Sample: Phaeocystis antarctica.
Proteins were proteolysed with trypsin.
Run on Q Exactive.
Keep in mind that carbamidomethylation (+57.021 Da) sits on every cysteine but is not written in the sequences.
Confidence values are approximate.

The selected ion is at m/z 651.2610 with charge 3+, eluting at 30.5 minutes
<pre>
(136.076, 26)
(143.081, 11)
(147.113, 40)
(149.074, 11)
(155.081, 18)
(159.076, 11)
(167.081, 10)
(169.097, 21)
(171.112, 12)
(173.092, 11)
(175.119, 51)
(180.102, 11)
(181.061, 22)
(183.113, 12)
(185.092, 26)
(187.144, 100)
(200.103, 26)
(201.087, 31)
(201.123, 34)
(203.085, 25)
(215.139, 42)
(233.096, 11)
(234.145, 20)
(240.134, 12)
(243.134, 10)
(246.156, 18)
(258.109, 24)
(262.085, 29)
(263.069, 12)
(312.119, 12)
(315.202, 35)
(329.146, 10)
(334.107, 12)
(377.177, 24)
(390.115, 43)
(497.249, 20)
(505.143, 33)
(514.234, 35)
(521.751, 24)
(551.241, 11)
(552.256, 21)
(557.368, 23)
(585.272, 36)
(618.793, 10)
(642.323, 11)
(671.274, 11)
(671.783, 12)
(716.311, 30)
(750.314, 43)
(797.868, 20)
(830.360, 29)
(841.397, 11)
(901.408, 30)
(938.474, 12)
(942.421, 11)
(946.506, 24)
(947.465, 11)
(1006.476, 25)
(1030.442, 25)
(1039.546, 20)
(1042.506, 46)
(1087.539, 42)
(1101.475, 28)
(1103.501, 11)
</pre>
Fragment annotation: 175.12 is y1+ | 377.18 is y3+ | 514.23 is y4+ | 585.27 is y5+ | 716.31 is y6+ | 830.36 is y7+ | 901.41 is y8+ | 1030.44 is y9+ | 1101.48 is y10+ | 551.24 is y10++ | 671.27 is y12-NH3++ | 390.12 is b3-H2O+ | 505.14 is b4-H2O+ | 233.10 is a2+ | 329.15 is int AQE | 334.11 is int M[Oxidation]DA
Peptide matches:
- EMM[Oxidation]DAQEAEANMAHSDR, 0.80
- EM[Oxidation]MDAQEAEANMAHSDR, 0.15
From protein: Heat shock protein 70 (PANT1444_LOCUS20574, A0A7S0NFU7) | Residues: 616-632 | Neutral mass: 1950.761 Da